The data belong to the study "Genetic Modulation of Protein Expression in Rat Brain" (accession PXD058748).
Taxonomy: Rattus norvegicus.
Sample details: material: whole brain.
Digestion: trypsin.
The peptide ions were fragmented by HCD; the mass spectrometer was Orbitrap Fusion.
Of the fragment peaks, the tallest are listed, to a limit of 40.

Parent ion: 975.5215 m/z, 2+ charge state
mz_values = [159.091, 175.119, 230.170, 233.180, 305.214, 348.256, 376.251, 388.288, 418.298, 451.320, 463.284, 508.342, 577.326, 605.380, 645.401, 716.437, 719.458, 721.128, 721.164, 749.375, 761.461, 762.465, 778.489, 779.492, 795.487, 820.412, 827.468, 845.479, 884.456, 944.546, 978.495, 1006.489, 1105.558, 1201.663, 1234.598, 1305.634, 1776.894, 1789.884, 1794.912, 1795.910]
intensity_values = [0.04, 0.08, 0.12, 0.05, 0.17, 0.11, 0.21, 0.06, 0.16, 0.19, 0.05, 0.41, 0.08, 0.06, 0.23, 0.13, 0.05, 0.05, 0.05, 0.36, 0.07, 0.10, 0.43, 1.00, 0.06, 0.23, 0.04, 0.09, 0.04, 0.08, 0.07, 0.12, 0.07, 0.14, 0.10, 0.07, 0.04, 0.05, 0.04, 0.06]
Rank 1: [TMTpro]-ASNGDAWVEAHGK[TMTpro] (0.99)
PTMs: a TMTpro tag on the N-terminus and a TMTpro tag on K13; Elemental formula: C73[13C]14H134N20[15N]4O26; Monoisotopic mass: 1949.0252 Da; Explained intensity: 54%; Protein's organism: Rattus norvegicus; Residues the ladder does not order: G4-D5
Marked peaks: y1 at 451.32, y2 at 508.34, y3 at 645.40, y4 at 716.44, y5 at 845.48, y6 at 944.55, y8 at 1201.66, b1 at 376.25, b2 at 463.28, b3 at 577.33, b5 at 749.38, b6 at 820.41, b7 at 1006.49, b8 at 1105.56, b9 at 1234.60, b10 at 1305.63, y5-H2O at 827.47, a1 at 348.26, a7 at 978.50, Imm-W at 159.09, tag ion at 305.21